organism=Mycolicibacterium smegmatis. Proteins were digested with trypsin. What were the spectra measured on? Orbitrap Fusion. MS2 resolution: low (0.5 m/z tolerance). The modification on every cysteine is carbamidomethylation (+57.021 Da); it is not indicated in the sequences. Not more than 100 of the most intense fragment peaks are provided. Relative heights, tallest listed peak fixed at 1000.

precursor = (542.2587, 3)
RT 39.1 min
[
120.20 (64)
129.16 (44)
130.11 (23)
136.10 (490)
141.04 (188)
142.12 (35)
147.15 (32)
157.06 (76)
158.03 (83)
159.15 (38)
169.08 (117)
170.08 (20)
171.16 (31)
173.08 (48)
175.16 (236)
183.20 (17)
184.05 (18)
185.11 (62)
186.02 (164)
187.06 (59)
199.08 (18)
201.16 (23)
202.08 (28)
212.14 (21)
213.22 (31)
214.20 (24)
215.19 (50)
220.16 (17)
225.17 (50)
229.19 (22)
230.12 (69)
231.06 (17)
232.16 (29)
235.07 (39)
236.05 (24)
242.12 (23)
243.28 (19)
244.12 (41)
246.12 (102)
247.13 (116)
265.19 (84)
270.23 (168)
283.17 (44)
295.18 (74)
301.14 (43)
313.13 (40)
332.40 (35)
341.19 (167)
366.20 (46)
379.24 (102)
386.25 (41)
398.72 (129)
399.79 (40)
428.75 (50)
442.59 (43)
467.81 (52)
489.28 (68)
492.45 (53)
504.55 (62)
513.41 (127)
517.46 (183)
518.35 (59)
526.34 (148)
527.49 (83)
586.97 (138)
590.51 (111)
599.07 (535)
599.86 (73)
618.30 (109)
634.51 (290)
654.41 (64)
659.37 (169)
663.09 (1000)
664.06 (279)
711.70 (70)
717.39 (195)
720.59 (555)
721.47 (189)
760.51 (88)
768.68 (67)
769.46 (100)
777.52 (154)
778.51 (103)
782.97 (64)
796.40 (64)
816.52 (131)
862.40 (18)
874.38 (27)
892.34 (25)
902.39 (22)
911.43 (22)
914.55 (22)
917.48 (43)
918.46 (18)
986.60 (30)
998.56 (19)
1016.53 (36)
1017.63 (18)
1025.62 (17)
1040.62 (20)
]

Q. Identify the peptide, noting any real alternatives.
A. {"ANDGAYVRDHFFGR": "99%"}

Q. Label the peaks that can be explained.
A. 120.20 imm(F), 136.10 imm(Y), 158.03 a2+ or y1-NH3+, 169.08 b2-NH3+, 175.16 y1+, 186.02 b2+, 232.16 y2+, 301.14 b3+, 341.19 b4-NH3+, 379.24 y3+, 467.81 y7++, 517.46 y8++, 526.34 y4+, 599.07 y9++, 634.51 y10++, 663.09 y11++ or y5+, 720.59 y12++, 777.52 y13++

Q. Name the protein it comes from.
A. Pyruvate dehydrogenase E1 component (aceE, A0R0B0), residues 357 to 370.

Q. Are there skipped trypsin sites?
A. After R8; 1 in total.

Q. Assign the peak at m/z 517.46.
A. Identity of m/z 517.46: y8++ - the last 8 residues (VRDHFFGR), charge 2+.